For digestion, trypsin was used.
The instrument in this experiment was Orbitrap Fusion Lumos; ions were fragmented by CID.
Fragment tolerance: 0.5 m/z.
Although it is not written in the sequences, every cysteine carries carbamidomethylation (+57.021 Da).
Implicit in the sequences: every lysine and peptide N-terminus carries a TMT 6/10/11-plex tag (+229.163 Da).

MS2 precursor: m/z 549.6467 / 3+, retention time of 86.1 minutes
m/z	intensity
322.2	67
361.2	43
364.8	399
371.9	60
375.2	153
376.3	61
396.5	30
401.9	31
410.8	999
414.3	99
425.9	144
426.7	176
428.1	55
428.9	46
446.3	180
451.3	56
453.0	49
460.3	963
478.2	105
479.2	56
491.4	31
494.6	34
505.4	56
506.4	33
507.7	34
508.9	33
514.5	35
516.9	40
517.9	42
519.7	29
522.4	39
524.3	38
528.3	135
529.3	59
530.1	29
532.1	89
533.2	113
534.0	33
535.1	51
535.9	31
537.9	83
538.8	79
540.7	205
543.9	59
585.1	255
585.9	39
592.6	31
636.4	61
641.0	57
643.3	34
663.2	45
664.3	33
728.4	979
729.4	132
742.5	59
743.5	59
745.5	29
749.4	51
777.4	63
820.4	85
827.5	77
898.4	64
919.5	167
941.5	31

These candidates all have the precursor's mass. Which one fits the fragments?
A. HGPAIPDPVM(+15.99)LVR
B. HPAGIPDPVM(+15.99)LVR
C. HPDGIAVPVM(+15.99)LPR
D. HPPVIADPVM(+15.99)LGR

C
Matched ions (b and y): 6 for A, 7 for B, 18 for C and 6 for D.

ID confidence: 99%
Peak labels: y4+ 532.1; y6+ 728.4; y6++ 364.8; y7+ 827.5; y7++ 414.3; y8+ 898.4; b4+ 636.4; b5+ 749.4; b5++ 375.2; b6+ 820.4; b6++ 410.8; b7+ 919.5; b7++ 460.3; b2-H2O+ 446.3; y6+ iso1 729.4